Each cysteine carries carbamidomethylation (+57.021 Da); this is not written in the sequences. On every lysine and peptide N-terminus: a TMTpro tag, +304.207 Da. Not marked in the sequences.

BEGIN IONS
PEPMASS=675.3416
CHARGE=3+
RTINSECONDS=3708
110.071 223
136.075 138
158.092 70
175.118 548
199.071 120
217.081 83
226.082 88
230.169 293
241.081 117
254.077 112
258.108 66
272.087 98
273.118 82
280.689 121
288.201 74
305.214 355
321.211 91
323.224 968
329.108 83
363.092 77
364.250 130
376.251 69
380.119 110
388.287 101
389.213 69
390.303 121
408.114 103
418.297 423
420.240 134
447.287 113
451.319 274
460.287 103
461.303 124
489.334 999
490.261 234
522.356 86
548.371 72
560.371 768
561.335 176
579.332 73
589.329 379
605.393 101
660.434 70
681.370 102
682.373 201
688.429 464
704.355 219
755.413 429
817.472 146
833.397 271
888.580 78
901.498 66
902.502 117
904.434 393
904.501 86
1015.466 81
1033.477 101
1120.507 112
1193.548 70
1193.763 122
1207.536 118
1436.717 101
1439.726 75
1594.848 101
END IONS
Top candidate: LAAQESSEAEDVTVDR
P(correct): 99%
Theoretical neutral mass: 2023.0030 Da; Precursor error: -0.0 ppm; Bond coverage: 14 of 15; Protein's organism: Mus musculus; Precursor neutral mass: 2023.003 Da
Marked peaks: {"158.092": "y1-NH3", "175.118": "y1", "199.071": "int. ES-H2O", "217.081": "int. ES", "258.108": "int. QE", "273.118": "y2-NH3", "305.214": "whole tag", "389.213": "y3", "390.303": "a1", "418.297": "b1", "489.334": "b2", "490.261": "y4", "560.371": "b3", "589.329": "y5", "660.434": "a4", "688.429": "b4", "704.355": "y6", "817.472": "b5", "833.397": "y7", "904.434": "y8", "904.501": "b6", "1015.466": "y9-H2O", "1033.477": "y9", "1120.507": "y10", "1207.536": "y11"}

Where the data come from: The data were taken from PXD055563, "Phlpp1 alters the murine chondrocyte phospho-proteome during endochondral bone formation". Sample source (organism): Mus musculus. Conditions of this sample: material: chondrocytes; extract: total protein (unenriched); fraction: 11. Digested with trypsin. Note that the instrument was Orbitrap Fusion Lumos.